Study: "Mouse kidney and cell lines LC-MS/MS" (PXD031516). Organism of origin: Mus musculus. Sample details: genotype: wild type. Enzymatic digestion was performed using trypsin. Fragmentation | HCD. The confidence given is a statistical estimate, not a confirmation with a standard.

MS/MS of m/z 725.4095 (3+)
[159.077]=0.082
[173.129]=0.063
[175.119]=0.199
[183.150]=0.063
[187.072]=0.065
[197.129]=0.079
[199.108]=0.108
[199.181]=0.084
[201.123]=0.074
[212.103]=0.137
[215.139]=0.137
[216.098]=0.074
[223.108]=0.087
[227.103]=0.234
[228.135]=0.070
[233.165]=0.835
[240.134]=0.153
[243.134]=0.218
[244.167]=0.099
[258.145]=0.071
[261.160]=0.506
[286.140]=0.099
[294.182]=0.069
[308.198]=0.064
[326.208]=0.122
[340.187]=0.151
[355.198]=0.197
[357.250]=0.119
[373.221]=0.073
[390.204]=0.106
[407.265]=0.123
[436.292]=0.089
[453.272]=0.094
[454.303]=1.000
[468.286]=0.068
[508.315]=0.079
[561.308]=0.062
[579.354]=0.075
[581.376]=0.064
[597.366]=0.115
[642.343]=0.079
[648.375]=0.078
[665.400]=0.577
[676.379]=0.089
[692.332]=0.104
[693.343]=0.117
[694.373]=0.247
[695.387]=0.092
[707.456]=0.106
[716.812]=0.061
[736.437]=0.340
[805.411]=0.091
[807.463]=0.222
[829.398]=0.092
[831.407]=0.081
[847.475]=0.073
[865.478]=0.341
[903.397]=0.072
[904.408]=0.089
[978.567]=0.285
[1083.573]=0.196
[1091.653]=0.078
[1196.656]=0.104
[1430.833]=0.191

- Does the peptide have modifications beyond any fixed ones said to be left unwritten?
  None to report.

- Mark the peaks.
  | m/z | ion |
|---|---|
| 357.250 | y3 |
| 454.303 | y4 |
| 665.400 | y6 |
| 736.437 | y7 |
| 865.478 | y8 |
| 978.567 | y9 |
| 1091.653 | y10 |
| 1430.833 | y13 |
| 261.160 | b2 |
| 390.204 | b3 |
| 1083.573 | b9 |
| 1196.656 | b10 |
| 436.292 | y4-H2O |
| 648.375 | y6-NH3 |
| 847.475 | y8-H2O |
| 233.165 | a2 |
| 199.108 | internal EP-CO |
| 212.103 | internal PN |
| 215.139 | internal LE-CO |
| 227.103 | internal EP |
| 240.134 | internal EK-H2O |
| 243.134 | internal LE |
| 258.145 | internal EK |
| 308.198 | internal PPL |
| 340.187 | internal LEP |
| 355.198 | internal PEK |
| 453.272 | internal PELI |
| 468.286 | internal KPEL |

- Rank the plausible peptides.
  FLEPEKPELILEAPNPPLK
Est. probability: 99%
Other contenders: none

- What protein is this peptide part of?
  tRNA pseudouridine synthase Pus10 (Pus10, Q9D3U0), residues 51 to 69.

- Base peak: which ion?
  Ion: y4. m/z: 454.303. Corresponds to the last 4 residues (PPLK), charge 1+.